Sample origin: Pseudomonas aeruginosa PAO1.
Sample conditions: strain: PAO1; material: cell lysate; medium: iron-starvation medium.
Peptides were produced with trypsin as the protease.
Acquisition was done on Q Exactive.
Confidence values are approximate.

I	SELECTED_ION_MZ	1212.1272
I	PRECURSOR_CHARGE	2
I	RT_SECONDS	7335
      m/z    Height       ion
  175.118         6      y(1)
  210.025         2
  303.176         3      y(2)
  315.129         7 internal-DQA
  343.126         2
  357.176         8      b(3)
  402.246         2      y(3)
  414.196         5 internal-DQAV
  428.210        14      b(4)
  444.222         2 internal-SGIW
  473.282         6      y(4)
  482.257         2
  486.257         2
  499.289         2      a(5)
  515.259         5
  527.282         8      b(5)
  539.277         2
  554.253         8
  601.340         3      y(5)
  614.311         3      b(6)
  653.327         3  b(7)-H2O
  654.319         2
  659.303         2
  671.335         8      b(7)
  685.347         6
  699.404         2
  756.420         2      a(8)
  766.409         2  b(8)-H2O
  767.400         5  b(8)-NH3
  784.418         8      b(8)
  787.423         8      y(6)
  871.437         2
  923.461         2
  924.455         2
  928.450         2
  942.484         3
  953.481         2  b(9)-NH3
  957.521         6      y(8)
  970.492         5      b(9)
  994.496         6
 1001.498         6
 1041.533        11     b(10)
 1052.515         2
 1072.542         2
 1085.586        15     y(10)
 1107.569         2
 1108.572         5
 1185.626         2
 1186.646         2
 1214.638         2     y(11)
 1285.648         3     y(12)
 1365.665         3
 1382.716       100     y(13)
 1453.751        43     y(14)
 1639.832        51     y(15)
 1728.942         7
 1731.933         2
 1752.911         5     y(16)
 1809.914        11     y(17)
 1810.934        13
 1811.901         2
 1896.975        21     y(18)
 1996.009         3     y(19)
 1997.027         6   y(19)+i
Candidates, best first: {"LDQAVSGIWAPAEGAGLWQAVQR": 0.99}
Modified residues: none
Chemical formula: C109H167N31O32
Precursor error: +0.2 ppm
Cleavages seen: 18 of 22
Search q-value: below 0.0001
Protein match: ATP phosphoribosyltransferase regulatory subunit (hisZ, Q9HUM5)
Residues: 329-351
Species: Pseudomonas aeruginosa
Neutral mass: 2422.240 Da
Order not shown by the fragments: L1-Q3, G14-A15, G16-L17